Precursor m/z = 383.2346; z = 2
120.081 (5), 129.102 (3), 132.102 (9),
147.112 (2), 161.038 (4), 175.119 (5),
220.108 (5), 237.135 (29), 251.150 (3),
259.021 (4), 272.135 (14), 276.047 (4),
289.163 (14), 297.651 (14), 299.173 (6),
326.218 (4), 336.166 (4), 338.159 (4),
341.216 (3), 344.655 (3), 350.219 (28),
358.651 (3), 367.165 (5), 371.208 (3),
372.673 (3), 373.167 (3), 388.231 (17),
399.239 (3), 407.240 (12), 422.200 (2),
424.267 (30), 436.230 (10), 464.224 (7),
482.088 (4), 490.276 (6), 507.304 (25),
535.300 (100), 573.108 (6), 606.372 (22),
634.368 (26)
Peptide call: VHIGQVI
Match confidence: probable
PTMs: none
Formula: C35H60N10O9
Theoretical neutral mass: 764.4545 Da
Error: +0.2 ppm
Intensity explained: 60%
Cleavages seen: 5 of 6
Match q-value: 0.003
Observed mass: 764.455 Da
Residues the ladder does not order: V1-H2
Fragment matches: {"132.102": "y1", "237.135": "b2", "251.150": "internal-HI", "299.173": "internal-IGQ", "341.216": "y3-H2O", "350.219": "b3", "407.240": "b4", "436.230": "internal-HIGQ", "507.304": "a5", "535.300": "b5", "606.372": "a6", "634.368": "b6"}

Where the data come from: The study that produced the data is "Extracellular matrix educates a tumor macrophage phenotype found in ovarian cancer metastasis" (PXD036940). This one is from Homo sapiens. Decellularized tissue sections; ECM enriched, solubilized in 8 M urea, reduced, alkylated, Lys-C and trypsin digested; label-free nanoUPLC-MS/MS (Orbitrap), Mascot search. The sample: clinical group: ovarian cancer metastasis; extract: ECM enrichment, urea solubilization, trypsin digest. The proteins underwent trypsin digestion. Acquisition instrument: Q Exactive.